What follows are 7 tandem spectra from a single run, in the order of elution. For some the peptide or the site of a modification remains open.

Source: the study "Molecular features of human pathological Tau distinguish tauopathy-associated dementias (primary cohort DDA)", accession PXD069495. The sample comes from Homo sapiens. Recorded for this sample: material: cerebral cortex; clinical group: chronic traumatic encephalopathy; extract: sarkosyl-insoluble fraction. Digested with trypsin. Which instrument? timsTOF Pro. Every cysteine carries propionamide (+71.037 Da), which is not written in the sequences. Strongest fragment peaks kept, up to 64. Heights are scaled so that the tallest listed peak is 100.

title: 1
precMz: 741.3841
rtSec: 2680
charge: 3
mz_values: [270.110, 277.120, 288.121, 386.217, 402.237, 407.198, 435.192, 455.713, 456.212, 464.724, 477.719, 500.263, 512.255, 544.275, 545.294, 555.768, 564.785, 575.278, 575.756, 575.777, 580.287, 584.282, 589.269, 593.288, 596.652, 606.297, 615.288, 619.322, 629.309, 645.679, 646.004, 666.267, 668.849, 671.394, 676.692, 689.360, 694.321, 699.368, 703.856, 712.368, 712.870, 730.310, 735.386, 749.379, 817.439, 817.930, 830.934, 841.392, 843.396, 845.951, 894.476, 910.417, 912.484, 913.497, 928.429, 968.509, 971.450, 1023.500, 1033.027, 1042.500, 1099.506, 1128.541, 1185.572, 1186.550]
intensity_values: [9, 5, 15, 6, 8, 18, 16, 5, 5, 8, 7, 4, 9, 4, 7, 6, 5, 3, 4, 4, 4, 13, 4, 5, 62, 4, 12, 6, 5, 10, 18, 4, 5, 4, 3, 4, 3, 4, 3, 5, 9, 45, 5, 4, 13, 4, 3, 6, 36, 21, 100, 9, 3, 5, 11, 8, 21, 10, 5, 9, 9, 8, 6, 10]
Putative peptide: ASEFPGPLSVTSHGRPEAPGTK, 90%
Peak annotations: b3-H2O (270.110); b3 (288.121); y4 (402.237); b4 (435.192); b6 (589.269); y12^2 (619.322); y19^3 (645.679); y13^2 (668.849); y7 (699.368); y14-NH3^2 (703.856); y14^2 (712.368); precursor-H2O^3 (735.386); y16^2 (817.439); y17^2 (845.951); y18^2 (894.476); y9 (912.484)

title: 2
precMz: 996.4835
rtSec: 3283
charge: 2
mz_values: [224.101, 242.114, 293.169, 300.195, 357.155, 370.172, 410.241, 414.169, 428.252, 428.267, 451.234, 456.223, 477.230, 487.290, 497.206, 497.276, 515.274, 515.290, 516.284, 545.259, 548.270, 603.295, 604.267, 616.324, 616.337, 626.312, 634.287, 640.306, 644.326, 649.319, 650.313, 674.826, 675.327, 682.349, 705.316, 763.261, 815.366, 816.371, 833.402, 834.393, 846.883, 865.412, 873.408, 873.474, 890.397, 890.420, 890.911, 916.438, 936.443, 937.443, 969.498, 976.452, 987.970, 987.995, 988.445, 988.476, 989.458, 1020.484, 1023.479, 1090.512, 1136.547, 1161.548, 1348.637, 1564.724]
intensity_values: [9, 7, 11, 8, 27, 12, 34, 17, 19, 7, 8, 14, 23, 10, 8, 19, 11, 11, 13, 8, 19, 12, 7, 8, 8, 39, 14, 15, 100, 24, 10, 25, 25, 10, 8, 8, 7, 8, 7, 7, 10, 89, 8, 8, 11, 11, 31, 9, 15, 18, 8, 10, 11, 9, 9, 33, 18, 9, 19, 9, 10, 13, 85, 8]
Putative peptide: VISQSEPDLSCITANTDK, 99%
Peak annotations: b3 (300.195); b4-H2O (410.241); b4 (428.252); y4 (477.230); a5 (487.290); b5-H2O (497.276); b5 (515.290); y5 (548.270); b6-H2O (626.312); b6 (644.326); y6 (649.319); y12^2 (674.826); y12^2 isotope (675.327); y15^2 (846.883); y16^2 (890.397); y8 (936.443); b9 (969.498); precursor-NH3^2 (987.970); y9 (1023.479); y10 (1136.547); y12 (1348.637); y14 (1564.724)

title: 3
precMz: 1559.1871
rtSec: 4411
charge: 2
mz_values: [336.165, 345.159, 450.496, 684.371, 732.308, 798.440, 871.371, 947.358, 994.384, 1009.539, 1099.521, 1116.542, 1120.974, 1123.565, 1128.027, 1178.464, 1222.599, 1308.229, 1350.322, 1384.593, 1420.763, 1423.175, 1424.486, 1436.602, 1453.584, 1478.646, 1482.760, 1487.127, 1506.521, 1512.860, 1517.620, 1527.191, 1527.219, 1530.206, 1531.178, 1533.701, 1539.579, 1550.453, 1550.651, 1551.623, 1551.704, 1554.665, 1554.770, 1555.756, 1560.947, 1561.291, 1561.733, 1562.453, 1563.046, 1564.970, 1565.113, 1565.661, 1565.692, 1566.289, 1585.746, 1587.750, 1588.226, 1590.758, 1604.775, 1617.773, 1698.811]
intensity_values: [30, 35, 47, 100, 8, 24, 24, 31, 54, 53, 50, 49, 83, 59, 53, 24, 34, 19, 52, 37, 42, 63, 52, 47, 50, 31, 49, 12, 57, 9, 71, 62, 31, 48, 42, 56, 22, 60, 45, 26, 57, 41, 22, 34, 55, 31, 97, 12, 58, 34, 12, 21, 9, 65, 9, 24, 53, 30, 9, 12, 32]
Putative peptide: STSGPGM(ox)PM(ox)NWPQFEEWNPDLPHTTTK, 60% / none of these, 40%
Peak annotations: y6 (684.371); y9 (1009.539); y10 (1123.565); b11 (1178.464); precursor-CH4SO^2 (1527.191); b14 (1550.651)

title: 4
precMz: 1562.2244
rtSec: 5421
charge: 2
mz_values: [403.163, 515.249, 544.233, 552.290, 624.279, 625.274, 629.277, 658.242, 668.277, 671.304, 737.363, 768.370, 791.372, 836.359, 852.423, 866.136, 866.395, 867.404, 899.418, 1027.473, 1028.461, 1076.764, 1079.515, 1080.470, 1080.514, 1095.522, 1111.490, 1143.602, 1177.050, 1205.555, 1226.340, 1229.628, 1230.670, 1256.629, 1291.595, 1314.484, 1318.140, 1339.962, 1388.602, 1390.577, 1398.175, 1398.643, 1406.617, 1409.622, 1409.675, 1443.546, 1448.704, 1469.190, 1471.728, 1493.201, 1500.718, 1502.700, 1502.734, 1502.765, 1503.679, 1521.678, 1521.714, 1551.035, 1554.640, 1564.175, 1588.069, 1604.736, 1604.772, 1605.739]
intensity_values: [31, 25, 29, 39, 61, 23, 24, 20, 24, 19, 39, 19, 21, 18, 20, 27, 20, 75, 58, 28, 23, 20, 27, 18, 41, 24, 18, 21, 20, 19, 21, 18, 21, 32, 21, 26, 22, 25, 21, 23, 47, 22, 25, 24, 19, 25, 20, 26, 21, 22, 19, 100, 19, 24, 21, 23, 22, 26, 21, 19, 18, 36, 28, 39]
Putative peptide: NDVDVQIDQESYLPEDIAGGVEIYNGDR, 90%
Peak annotations: y5 (624.279); b6 (671.304); y6 (737.363); y7 (866.395); b8 (899.418); b9 (1027.473); y10 (1079.515); b12-H2O (1388.602); y25^2 (1398.175); b12 (1406.617); y15 (1604.772)

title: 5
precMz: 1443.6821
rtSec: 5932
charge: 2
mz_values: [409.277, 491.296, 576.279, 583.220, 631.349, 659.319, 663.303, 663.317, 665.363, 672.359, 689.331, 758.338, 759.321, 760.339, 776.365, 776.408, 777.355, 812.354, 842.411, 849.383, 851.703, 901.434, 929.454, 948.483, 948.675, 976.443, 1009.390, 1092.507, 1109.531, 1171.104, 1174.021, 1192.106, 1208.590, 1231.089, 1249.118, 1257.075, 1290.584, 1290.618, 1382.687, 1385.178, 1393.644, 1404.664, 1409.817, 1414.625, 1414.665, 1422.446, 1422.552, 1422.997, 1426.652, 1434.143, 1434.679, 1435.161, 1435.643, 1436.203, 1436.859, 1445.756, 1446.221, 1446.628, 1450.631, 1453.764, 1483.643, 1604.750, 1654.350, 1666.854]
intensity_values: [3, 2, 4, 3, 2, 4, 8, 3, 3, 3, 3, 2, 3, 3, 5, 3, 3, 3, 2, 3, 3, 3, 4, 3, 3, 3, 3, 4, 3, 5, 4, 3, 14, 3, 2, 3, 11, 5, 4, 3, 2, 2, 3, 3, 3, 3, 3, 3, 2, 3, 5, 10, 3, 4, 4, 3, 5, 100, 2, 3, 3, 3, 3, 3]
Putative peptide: QLGENFSGIYCSLLPLGCWSADSQR, 90%
Peak annotations: y5 (576.279); y6 (663.303); b6 (689.331); b7-H2O (758.338); b7-NH3 (759.321); b7 (776.365); y7 (849.383); b9-NH3 (929.454); b10-NH3 (1092.507); b10 (1109.531); y11 (1290.584); precursor-H2O^2 (1434.679); precursor-NH3^2 (1435.161)

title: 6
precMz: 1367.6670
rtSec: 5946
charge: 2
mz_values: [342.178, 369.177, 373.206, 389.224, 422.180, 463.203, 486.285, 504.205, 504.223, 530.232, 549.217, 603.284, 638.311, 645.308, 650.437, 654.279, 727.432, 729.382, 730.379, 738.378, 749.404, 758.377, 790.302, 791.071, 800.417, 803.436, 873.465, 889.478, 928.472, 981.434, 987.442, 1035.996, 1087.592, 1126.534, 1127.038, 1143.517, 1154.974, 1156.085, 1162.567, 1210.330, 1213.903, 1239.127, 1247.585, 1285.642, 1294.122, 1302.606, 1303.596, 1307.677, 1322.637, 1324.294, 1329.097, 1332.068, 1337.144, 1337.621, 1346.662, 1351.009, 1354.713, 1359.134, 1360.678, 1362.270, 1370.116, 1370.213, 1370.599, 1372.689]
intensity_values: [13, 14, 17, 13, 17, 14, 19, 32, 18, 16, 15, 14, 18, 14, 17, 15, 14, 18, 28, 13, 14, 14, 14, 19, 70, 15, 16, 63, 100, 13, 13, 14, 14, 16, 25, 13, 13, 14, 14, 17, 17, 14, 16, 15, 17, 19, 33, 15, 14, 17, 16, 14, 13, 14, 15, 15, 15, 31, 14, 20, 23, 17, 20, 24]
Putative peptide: CESLVDIYSQLQQEVGAAGGELEPK, 90%
Peak annotations: y3 (373.206); y4 (486.285); b4 (504.205); b5 (603.284); y7 (729.382); y8 (800.417); y10 (928.472); b11 (1322.637); precursor-NH3^2 (1359.134)

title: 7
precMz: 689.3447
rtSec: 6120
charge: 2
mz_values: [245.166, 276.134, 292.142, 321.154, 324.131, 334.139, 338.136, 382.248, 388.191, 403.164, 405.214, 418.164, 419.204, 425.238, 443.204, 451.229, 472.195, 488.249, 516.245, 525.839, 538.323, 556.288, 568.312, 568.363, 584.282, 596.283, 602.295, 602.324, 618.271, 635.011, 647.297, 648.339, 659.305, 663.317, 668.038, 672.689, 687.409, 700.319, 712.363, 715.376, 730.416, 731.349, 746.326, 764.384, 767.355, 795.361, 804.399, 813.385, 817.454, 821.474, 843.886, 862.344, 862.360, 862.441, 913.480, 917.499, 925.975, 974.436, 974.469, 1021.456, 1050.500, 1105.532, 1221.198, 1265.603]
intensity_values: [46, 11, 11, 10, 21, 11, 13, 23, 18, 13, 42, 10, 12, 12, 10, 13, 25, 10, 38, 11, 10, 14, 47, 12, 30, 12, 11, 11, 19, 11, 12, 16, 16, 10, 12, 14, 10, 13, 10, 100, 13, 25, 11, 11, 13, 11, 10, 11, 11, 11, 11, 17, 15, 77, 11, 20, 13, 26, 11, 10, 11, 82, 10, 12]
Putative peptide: (ac)-MSAALFSLDGPAR, 85% / none of these, 15%
Peak annotations: b4 (403.164); b5 (516.245); b6 (663.317); y7 (715.376); y8 (862.441)